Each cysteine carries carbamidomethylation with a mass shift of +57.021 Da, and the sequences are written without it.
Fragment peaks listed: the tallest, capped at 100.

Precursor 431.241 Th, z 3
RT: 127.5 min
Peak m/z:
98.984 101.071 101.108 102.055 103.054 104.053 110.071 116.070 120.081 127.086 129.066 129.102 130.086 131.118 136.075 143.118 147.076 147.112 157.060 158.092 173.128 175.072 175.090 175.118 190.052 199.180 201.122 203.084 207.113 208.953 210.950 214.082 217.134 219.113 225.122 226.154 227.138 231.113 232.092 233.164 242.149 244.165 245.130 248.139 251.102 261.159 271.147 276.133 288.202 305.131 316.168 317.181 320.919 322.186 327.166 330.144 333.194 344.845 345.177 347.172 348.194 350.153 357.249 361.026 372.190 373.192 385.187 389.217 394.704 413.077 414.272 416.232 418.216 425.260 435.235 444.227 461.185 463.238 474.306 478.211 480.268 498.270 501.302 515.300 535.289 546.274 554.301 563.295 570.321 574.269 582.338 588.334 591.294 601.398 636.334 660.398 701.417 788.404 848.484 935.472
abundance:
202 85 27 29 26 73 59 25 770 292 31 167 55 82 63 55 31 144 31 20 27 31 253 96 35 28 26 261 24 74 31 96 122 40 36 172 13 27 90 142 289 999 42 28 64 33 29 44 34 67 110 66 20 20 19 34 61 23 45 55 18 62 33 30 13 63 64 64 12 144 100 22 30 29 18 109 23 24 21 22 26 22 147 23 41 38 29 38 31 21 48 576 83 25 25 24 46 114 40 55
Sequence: AMLQFISSGLPK
Match probability: 99%
Lower-ranked matches: -
Modifications: none; Theoretical neutral mass: 1290.7006 Da; Precursor neutral mass: 1290.701 Da
Peak identities: 147.11 is y1; 244.17 is y2; 357.25 is y3; 414.27 is y4; 501.30 is y5; 588.33 is y6; 701.42 is y7; 848.48 is y8; 203.08 is b2; 316.17 is b3; 444.23 is b4; 591.29 is b5; 935.47 is b9; 129.10 is y1-H2O; 130.09 is y1-NH3; 226.15 is y2-H2O; 227.14 is y2-NH3; 242.15 is y5-H2O++; 570.32 is y6-H2O; 416.23 is y8-NH3++; 480.27 is y9-NH3++; 574.27 is b5-NH3; 175.09 is a2; 147.08 is internal SS-CO; 157.06 is internal SS-H2O; 173.13 is internal IS-CO; 175.07 is internal SS; 201.12 is internal IS; 214.08 is internal SSG-H2O; 232.09 is internal SSG; 233.16 is internal FI-CO; 245.13 is internal ML; 248.14 is internal QF-CO; 261.16 is internal FI; 276.13 is internal QF; 345.18 is internal ISSG; 373.19 is internal MLQ; 389.22 is internal LQF; 101.07 is imm Q; 101.11 is imm K; 104.05 is imm M; 120.08 is imm F

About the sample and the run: Organism of origin: Mus musculus. Conditions of this sample: genotype: wild type. The proteins had been digested by trypsin. Run on Q Exactive Plus, fragmented with HCD.